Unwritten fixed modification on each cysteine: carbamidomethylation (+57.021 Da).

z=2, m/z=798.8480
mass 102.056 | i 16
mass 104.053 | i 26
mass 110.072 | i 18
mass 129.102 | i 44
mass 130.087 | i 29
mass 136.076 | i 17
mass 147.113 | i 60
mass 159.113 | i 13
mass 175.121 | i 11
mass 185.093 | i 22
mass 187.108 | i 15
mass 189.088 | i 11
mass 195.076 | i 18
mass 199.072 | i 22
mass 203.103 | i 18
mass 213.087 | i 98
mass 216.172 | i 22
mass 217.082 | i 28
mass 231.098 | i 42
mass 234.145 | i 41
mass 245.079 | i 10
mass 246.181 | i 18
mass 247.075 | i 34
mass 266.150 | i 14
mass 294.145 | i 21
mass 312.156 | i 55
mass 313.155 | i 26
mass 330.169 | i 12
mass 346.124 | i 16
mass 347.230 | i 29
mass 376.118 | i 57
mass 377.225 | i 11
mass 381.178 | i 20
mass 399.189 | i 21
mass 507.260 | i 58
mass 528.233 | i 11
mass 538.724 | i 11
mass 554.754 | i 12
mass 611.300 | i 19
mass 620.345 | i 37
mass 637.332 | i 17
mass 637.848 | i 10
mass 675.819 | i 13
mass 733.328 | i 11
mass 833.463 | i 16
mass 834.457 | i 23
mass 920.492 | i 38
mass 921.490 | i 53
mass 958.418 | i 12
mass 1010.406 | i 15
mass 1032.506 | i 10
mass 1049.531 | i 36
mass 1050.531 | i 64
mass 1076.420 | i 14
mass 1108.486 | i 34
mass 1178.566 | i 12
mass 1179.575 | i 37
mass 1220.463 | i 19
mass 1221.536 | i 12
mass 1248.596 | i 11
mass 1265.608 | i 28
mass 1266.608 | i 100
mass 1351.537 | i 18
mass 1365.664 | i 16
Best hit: MDEIGNHYMEMVK - secure, 99%
Modifications: none | Chemical formula: C67H105N17O22S3 | Monoisotopic mass: 1595.6782 Da | Mass error: +2.0 ppm | Bonds covered: 7 of 12 | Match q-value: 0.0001 | Order not shown by the fragments: G5-E10
Assigned peaks: y1 at 147.113, b3 at 376.118, y1-18 at 129.102, y9 at 1108.486, b2 at 247.075, y1-17 at 130.087, Imm-M at 104.053, b10 at 1220.463, y10^2+ at 611.300, Imm-H at 110.072, y2 at 246.181, b11 at 1351.537, Imm-Y at 136.076, Imm-E at 102.056, y11^2+ at 675.819, y9^2+ at 554.754, y3 at 377.225, y12^2+ at 733.328
Another precursor seems to contribute: ETVSEESNVLCLSK, charge 2, m/z 797.89; its peaks: b2 at 231.098, y2 at 234.145, b3 at 330.169, y3 at 347.230, y4 at 507.260, y5 at 620.345, y7 at 833.463, y8 at 920.492, y9 at 1049.531, y11 at 1265.608

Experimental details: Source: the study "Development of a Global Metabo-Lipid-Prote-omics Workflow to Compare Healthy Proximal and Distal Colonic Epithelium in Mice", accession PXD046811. In terms of species, the sample is from Mus musculus. Sample conditions: genotype: wild type; health: healthy. Proteolysis: trypsin. Acquired on Q Exactive HF-X with HCD.